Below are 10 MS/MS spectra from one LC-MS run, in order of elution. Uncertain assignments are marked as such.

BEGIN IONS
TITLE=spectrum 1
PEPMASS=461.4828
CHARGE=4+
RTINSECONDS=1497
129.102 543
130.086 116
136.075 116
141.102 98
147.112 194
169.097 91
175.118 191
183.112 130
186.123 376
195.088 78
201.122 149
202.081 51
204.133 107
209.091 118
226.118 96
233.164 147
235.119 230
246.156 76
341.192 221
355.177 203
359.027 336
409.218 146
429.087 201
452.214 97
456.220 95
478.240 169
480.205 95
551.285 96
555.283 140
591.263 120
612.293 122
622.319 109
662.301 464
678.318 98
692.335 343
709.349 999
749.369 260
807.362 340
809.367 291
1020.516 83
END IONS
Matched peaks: 147.11 is y1 +K | 204.13 is y2 +G | 341.19 is y3 +H | 456.22 is y4 +D | 555.28 is y5 +V | 692.34 is y6 +H | 749.37 is y7 +G | 1020.52 is y10 +GTI | 478.24 is b4 | 129.10 is y1-H2O | 130.09 is y1-NH3 | 186.12 is y2-H2O | 551.29 is y11-H2O(2+) | 226.12 is b2-H2O | 591.26 is b5-H2O | 409.22 is internal-TIGH
Candidate: DKPHMNVGTIGHVDHGK picked at isotope +1 [secure, 98%]

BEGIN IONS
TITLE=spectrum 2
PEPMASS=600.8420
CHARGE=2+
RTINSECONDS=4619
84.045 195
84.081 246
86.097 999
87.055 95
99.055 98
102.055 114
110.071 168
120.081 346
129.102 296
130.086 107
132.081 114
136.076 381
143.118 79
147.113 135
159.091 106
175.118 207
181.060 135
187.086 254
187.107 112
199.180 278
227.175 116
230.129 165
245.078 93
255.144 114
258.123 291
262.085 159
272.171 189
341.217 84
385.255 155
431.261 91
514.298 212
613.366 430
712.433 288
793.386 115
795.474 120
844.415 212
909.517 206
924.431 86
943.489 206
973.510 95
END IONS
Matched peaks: 175.12 is y1 +R | 272.17 is y2 +P | 385.26 is y3 +I | 514.30 is y4 +E | 613.37 is y5 +V | 712.43 is y6 +V | 973.51 is y8 +NM(+15.99) | 227.18 is b2 +IL | 341.22 is b3 +N | 255.14 is y2-NH3 | 795.47 is y7-CH4SO | 909.52 is y8-CH4SO | 199.18 is a2 | 262.09 is internal-NM(+15.99) | 84.05 is imm E-H2O | 86.10 is imm L/I | 87.06 is imm N | 102.06 is imm E
Candidate: ILNM(+15.99)VVEIPR picked at isotope +1 [secure, 99%]

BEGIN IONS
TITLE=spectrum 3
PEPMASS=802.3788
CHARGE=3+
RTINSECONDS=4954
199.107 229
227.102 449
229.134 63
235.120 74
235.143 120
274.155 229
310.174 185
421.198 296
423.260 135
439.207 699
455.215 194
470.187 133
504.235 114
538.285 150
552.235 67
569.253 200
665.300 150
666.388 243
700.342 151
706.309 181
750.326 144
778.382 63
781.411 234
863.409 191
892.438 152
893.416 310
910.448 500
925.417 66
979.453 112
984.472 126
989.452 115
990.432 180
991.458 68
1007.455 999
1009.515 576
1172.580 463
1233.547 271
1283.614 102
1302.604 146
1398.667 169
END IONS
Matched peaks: 310.17 is y2 +YK | 423.26 is y3 +L | 538.29 is y4 +D | 781.41 is y6 +DK | 910.45 is y7 +E | 1009.52 is y8 +V | 1172.58 is y9 +Y | 1398.67 is y11 +PE | 439.21 is b3 +W(+15.99)VH | 665.30 is b5 +PE | 778.38 is b6 +I | 893.42 is b7 +D | 1007.46 is b8 +N | 504.24 is b8(2+) | 1233.55 is b10 +PE | 892.44 is y7-H2O | 1283.61 is y10-H2O | 421.20 is b3-H2O | 989.45 is b8-H2O | 990.43 is b8-NH3 | 925.42 is b15-H2O(2+) | 274.16 is a2 | 979.45 is a8 | 199.11 is internal-PE-CO | 227.10 is internal-PE | 235.12 is internal-HP | 455.22 is internal-PEID | 569.25 is internal-PEIDN
Candidate: W(+15.99)VHPEIDNPEYVEDKDLYK [favoured, 65%]; or WVH(+15.99)PEIDNPEYVEDKDLYK [outside chance, 10%]
Positional isomers that this scan does not fully resolve.

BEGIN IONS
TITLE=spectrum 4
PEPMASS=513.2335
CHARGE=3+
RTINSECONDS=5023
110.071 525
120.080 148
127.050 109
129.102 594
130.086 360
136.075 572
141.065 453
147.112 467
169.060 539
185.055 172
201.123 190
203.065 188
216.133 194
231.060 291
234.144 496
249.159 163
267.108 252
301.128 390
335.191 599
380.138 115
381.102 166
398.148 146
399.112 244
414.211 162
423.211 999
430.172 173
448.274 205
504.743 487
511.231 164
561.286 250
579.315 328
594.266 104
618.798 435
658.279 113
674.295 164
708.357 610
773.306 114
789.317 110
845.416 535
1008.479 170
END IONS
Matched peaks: 147.11 is y1 +K | 234.14 is y2 +S | 335.19 is y3 +T | 448.27 is y4 +I | 579.32 is y5 +M | 708.36 is y6 +E | 845.42 is y7 +H | 423.21 is y7(2+) | 1008.48 is y8 +Y | 504.74 is y8(2+) | 561.29 is y9(2+) +L | 618.80 is y10(2+) +D | 129.10 is y1-H2O | 130.09 is y1-NH3 | 216.13 is y2-H2O | 169.06 is b2-H2O | 399.11 is b4-H2O | 203.07 is internal-N(+0.98)D-CO | 231.06 is internal-N(+0.98)D | 267.11 is internal-HE | 301.13 is internal-YH | 380.14 is internal-HEM-H2O | 398.15 is internal-HEM | 414.21 is internal-LYH | 430.17 is internal-YHE | 511.23 is internal-HEMI | 110.07 is imm H | 136.08 is imm Y
Candidate: EGN(+0.98)DLYHEMITSK [secure, 98%]

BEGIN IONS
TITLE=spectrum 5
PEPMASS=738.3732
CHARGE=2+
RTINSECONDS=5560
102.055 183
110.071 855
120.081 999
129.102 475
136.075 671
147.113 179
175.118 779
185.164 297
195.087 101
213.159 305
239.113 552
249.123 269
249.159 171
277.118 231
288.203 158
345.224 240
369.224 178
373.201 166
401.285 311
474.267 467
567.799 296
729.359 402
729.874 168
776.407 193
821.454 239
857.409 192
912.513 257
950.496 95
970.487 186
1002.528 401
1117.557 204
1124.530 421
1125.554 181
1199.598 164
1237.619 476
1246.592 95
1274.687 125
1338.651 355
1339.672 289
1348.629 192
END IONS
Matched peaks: 175.12 is y1 +R | 288.20 is y2 +L | 401.29 is y3 +I | 821.45 is y7 | 950.50 is y8 +E | 1124.53 is y9 +C(+71.04) | 1237.62 is y10 +L | 1338.65 is y11 +T | 239.11 is b2 +HT | 729.36 is precursor-H2O(2+) | 249.12 is internal-FT | 277.12 is internal-EF | 102.06 is imm E | 110.07 is imm H | 120.08 is imm F
Candidate: HTLC(+71.04)EFTGDILR [probable, 90%]

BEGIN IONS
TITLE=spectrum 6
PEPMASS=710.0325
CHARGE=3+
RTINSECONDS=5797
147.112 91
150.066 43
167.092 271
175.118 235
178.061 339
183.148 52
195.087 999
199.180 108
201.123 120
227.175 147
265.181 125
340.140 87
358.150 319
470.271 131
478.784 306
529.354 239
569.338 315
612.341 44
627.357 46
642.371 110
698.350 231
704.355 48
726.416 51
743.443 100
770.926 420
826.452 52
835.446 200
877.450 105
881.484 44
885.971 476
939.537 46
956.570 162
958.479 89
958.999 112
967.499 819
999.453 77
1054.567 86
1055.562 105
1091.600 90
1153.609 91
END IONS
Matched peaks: 175.12 is y1 +R | 529.35 is y4 +VVR | 265.18 is y4(2+) | 743.44 is y6 +VD | 478.78 is y8(2+) +NV | 642.37 is y11(2+) +LVD | 770.93 is y14(2+) +GAE | 835.45 is y15(2+) +E | 885.97 is y16(2+) +T | 967.50 is y17(2+) +Y | 195.09 is b2 +GH | 358.15 is b3 +Y | 627.36 is y5-NH3 | 726.42 is y6-NH3 | 939.54 is y8-NH3 | 470.27 is y8-NH3(2+) | 1054.57 is y9-NH3 | 877.45 is y16-NH3(2+) | 340.14 is b3-H2O | 167.09 is a2 | 704.36 is precursor-NH3(3+) | 1055.56 is y9-NH3 M+1
Candidate: GHYTEGAELVDNVVDVVRR [favoured, 75%]

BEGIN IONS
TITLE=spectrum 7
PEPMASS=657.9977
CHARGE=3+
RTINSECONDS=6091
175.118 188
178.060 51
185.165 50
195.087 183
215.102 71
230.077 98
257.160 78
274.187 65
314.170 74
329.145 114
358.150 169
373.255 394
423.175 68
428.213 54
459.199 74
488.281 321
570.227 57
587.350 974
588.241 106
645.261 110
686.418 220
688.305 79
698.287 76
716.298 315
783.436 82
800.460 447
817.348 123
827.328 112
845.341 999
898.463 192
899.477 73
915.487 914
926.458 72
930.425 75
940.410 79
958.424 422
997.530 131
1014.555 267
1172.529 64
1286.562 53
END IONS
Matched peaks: 175.12 is y1 +R | 274.19 is y2 +V | 373.26 is y3 +V | 488.28 is y4 +D | 587.35 is y5 +V | 686.42 is y6 +V | 800.46 is y7 +N | 915.49 is y8 +D | 1014.56 is y9 +V | 195.09 is b2 +GH | 358.15 is b3 +Y | 459.20 is b4 +T | 588.24 is b5 +E | 645.26 is b6 +G | 716.30 is b7 +A | 845.34 is b8 +E | 423.18 is b8(2+) | 958.42 is b9 +L | 1172.53 is b11 +VD | 1286.56 is b12 +N | 257.16 is y2-NH3 | 783.44 is y7-NH3 | 898.46 is y8-NH3 | 997.53 is y9-NH3 | 570.23 is b5-H2O | 698.29 is b7-H2O | 827.33 is b8-H2O | 940.41 is b9-H2O | 688.31 is a7 | 817.35 is a8 | 930.43 is a9 | 215.10 is internal-VD | 230.08 is internal-DN | 314.17 is internal-AEL | 329.15 is internal-VDN | 428.21 is internal-VDNV
Candidate: GHYTEGAELVDNVVDVVR [favoured, 75%]

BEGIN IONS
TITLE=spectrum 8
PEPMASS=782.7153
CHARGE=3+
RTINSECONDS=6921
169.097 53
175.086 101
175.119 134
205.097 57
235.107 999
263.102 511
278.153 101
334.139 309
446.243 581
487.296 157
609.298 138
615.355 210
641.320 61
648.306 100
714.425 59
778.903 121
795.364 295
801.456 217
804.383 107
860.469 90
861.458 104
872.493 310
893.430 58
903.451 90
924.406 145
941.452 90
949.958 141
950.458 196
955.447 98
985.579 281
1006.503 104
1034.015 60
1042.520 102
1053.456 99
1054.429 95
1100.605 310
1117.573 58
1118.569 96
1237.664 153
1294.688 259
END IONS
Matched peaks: 175.12 is y1 +R | 487.30 is y4 +ALQ | 615.36 is y5 +Q | 714.43 is y6 +V | 801.46 is y7 +S | 872.49 is y8 +A | 985.58 is y9 +L | 1100.61 is y10 +D | 1237.66 is y11 +H | 1294.69 is y12 +G | 949.96 is y17(2+) | 1006.50 is y18(2+) +L | 263.10 is b2 +DF | 334.14 is b3 +A | 941.45 is y17-NH3(2+) | 235.11 is a2 | 205.10 is internal-FG | 446.24 is internal-FALN | 950.46 is y17(2+) M+1
Candidate: DFALNNDNFGHDLASVQALQR picked at isotope +1 [probable, 90%]; or DFALNNDN(+0.98)FGHDLASVQALQR [outside chance, 5%]
The 1 Da shift has two readings: isotope or deamidation.

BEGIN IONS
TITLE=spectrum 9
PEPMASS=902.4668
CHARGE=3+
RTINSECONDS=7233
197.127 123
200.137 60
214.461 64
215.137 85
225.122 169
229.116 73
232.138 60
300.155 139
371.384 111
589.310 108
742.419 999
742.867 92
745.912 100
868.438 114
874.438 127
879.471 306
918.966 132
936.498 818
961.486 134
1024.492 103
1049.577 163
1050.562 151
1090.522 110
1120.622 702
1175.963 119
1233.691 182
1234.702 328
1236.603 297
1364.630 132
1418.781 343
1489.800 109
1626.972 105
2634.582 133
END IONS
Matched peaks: 742.42 is y8 | 879.47 is y9 +H | 936.50 is y10 +G | 1049.58 is y11 +L | 1120.62 is y12 +A | 1233.69 is y13 +I | 1418.78 is y16 +GGA | 1489.80 is y17 +A | 868.44 is y19(2+) +N(+0.98)M | 918.97 is y20(2+) +T | 300.16 is b3 +ELG | 1024.49 is y22-NH3(2+) | 225.12 is b2-H2O | 215.14 is a2 | 229.12 is internal-DI
Candidate: ELGLNNDITN(+0.98)MAGGAIALGHPLAASGAR [favoured, 65%]; or ELGLNNDITNMAGGAIALGHPLAASGAR picked at isotope +1 [outside chance, 25%]
The 1 Da shift has two readings: isotope or deamidation.

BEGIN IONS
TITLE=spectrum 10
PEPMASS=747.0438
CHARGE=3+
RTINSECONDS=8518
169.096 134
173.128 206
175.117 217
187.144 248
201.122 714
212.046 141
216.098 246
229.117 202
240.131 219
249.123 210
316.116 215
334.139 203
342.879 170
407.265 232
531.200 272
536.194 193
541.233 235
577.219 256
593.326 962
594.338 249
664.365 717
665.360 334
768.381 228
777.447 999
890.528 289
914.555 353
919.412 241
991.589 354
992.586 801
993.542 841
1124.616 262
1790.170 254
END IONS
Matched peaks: 407.27 is y3 +FLK | 593.33 is y5 +GE | 664.37 is y6 +A | 777.45 is y7 +L | 890.53 is y8 +L | 991.59 is y9 +T | 216.10 is b2 +SQ | 531.20 is b5 +DAE | 316.12 is internal-DAE | 334.14 is internal-GEF | 992.59 is y9 M+1
Candidate: SQDAEVGDGTTSVTLLAGEFLK picked at isotope +1 [probable, 90%]

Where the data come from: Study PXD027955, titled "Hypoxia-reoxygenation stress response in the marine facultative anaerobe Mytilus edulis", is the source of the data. Sample source (organism): Mytilus edulis. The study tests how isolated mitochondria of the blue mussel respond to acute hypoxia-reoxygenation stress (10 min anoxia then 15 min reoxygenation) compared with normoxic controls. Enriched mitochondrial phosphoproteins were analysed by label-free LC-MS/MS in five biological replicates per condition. Sample conditions: material: digestive gland mitochondria; extract: phosphoprotein enrichment; treatment: normoxic control. The proteins had been digested by trypsin. The mass spectrometer used for acquisition was Q Exactive.